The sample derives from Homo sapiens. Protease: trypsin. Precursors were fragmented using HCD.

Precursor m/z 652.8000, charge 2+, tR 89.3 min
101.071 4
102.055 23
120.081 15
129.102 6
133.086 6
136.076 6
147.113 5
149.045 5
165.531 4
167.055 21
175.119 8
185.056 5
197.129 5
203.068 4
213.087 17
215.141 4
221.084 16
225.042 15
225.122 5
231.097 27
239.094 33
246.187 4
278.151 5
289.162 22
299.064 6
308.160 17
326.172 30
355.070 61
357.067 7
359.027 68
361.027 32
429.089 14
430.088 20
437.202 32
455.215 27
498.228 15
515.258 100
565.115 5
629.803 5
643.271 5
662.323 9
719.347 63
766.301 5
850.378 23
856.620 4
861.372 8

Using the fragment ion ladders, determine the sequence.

The precursor's neutral mass is 1303.585 Da, given m/z 652.8000 and charge 2+.

Series: y; read from: C-terminus; start: water plus a proton (19.018):
y1 175.119: +156.101 = R
y2 289.162: +114.043 = N
y4 515.258: +226.096 = possibly E + P (order not shown)
y5 662.323: +147.065 = F
y6 719.347: +57.024 = G
y7 850.378: +131.031 = M
How far from the last y ion to MH+? 454.21 = a stretch of undetermined residues

The b ions, taken from the N-terminus, build up from a proton (1.007):
b? 225.122: +224.115 = a stretch of undetermined residues
b? 326.172: +101.050 = T
b? 455.215: +129.043 = E
b? 643.271: +188.056 = possibly G + M (order not shown)

What the steps support is (224.115 Da)TEMGF(226.096 Da)NR; they leave the rest open.

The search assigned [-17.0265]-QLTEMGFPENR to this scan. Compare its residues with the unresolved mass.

[-17.0265]-QL weighs 224.116, for the gap of 224.115.
PE weighs 226.095, for the gap of 226.096.
Whole peptide: calculated 1303.587 Da, measured 1303.585.

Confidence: 99%
What each peak is:
| m/z | ion |
|---|---|
| 515.26 | y4 |
| 719.35 | y6 |
| 437.20 | b4-H2O |
| 326.17 | b3 |
| 231.10 | int(TE) |
| 455.22 | b4 |
| 850.38 | y7 |
| 102.06 | imm E |
| 289.16 | y2 |
| 308.16 | b3-H2O |
| 213.09 | int(TE-H2O) |
| 120.08 | imm F |
| 498.23 | y4-NH3 |
| 662.32 | y5 |
| 175.12 | y1 |
| 643.27 | b6 |
| 197.13 | a2 |
| 225.12 | b2 |
| 215.14 | int(LT) |
| 101.07 | imm Q |